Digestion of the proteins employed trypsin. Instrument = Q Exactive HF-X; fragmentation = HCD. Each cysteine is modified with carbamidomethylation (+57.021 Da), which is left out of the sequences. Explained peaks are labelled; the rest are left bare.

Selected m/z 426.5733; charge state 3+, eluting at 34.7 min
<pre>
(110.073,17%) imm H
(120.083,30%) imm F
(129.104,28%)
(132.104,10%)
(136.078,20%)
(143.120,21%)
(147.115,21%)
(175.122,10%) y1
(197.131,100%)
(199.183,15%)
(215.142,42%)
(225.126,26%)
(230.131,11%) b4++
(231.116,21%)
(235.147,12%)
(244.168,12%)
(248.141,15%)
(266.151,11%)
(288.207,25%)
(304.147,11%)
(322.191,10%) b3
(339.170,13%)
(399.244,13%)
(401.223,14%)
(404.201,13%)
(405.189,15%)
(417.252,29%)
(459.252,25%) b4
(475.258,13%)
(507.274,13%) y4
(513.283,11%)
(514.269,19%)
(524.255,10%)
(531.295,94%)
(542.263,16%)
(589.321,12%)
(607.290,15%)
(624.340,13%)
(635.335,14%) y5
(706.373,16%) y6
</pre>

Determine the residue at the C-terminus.
Arginine, written R.

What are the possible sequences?
- HAIHLAQAFNR	99%

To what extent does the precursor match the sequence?
Taking 426.5669 as the calculated m/z, the error equals +15.0 ppm.

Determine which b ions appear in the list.
b3 and b4.